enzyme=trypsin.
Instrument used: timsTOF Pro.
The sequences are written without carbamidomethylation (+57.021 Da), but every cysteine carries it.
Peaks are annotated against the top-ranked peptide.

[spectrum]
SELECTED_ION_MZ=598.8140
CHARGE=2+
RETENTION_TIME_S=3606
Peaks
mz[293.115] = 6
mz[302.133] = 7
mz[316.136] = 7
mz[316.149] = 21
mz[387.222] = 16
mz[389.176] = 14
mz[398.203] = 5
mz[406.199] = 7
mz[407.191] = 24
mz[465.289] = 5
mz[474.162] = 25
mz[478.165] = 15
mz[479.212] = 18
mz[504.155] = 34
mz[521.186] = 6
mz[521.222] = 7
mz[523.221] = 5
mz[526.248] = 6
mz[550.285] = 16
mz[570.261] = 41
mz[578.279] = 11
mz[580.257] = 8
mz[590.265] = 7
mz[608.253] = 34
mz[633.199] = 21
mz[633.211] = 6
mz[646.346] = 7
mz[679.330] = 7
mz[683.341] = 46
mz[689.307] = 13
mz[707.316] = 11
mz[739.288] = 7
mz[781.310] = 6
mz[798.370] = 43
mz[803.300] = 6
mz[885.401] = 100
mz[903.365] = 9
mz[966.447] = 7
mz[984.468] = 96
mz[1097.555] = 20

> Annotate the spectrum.
407.191  y3 +EMK
570.261  y4 +Y
683.341  y5 +L
798.370  y6 +D
885.401  y7 +S
984.468  y8 +V
1097.555  y9 +L
293.115  internal YE
302.133  internal VSD
316.149  internal SDL
406.199  internal LYE
479.212  internal SDLY
521.222  internal DLYE

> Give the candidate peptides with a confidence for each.
VLVSDLYEMK (confident, 99%)

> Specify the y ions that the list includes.
y3, y4, y5, y6, y7, y8 and y9.

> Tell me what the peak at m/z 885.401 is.
mz=885.401; ion=y7; description=the last 7 residues (SDLYEMK), charge 1+